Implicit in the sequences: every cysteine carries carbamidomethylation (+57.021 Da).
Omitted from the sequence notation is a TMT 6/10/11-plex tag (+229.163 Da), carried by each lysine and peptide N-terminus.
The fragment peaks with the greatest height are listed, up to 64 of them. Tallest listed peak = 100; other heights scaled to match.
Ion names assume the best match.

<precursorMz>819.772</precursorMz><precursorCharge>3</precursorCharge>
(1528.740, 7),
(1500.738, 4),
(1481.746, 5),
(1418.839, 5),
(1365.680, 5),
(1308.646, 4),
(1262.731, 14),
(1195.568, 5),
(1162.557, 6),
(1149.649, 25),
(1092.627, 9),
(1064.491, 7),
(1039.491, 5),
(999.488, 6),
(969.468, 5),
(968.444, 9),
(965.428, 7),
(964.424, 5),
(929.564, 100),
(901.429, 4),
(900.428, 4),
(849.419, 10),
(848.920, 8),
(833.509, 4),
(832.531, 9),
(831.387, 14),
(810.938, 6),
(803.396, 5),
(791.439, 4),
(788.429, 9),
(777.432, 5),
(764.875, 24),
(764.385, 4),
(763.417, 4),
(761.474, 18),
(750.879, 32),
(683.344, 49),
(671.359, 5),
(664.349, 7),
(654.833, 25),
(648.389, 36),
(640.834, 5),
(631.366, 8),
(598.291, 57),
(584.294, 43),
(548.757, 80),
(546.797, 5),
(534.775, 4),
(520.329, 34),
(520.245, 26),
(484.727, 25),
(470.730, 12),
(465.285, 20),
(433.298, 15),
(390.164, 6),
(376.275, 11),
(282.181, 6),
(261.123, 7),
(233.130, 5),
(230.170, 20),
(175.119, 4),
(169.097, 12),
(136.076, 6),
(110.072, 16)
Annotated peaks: 376.275 [y1 +K], 433.298 [y2 +G], 520.329 [y3 +S], 648.389 [y4 +Q], 761.474 [y5 +I], 929.564 [y7 +PA], 465.285 [y7++], 1092.627 [y8 +Y], 1149.649 [y9 +G], 1262.731 [y10 +L], 671.359 [b4], 831.387 [b5 +C], 968.444 [b6 +H], 484.727 [b6++], 1039.491 [b7 +A], 520.245 [b7++], 548.757 [b8++ +G], 1195.568 [b9 +V], 598.291 [b9++], 654.833 [b10++ +L], 1365.680 [b11 +G], 683.344 [b11++], 1528.740 [b12 +Y], 764.875 [b12++], 848.920 [b14++ +PA], 631.366 [y4-NH3], 803.396 [a5], 169.097 [internal PA], 233.130 [internal YP-CO], 261.123 [internal YP], 282.181 [internal PAI], 110.072 [Imm-H], 136.076 [Imm-Y], 230.170 [tag ion], 849.419 [b14++ iso1]
Peptide candidates:
1. PTENCHAGVLGYPAIQSGK (0.99)
Molecular formula: C102[13C]8H175N27[15N]2O32S | Theoretical neutral mass: 2456.2888 Da | Intensity explained: 76% | Order not fixed by the main ion series: P1-N4, P13-A14

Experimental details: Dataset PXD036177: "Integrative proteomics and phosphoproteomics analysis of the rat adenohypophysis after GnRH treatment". Sample: Rattus norvegicus. Conditions of this sample: material: adenohypophysis; multiplexed conditions: negative control and GnRH (gonadorelin) treated. Proteins were cut into peptides with trypsin. Recorded with HCD fragmentation (instrument: Q Exactive HF).